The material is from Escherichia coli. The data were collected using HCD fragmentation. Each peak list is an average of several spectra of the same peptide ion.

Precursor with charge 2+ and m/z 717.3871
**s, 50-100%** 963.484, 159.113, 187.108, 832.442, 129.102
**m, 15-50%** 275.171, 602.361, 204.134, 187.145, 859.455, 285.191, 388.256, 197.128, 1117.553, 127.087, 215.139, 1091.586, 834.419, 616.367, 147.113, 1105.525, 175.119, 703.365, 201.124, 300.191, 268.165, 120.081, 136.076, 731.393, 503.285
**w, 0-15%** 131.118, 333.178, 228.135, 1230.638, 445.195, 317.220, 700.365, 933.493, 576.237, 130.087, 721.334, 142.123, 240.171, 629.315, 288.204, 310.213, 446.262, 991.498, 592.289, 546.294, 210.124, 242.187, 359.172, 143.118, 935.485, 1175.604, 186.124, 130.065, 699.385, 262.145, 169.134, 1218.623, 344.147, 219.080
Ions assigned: 147.11 [y1]; 204.13 [y2]; 275.17 [y3]; 388.26 [y4]; 503.29 [y5]; 616.37 [y6]; 731.39 [y7]; 832.44 [y8]; 963.48 [y9]; 187.11 [b2]; 300.19 [b3]; 1230.64 [b11]; 129.10 [y1-H2O]; 130.09 [y1-NH3]; 186.12 [y2-H2O]; 1117.55 [y10-NH3]; 159.11 [a2]; 285.19 [IK[+43.0058] internal]; 344.15 [DLD internal]; 445.20 [TDLD internal]
Interpretation: SVIK[+43.0058]MTDLDLAGK
Est. probability: 0.98
Modified residues: carbamylation on K4 | Protein match: Phosphoglycerate kinase (pgk, P0A799) | Taxon: Escherichia coli | Order not fixed by the main ion series: S1-V2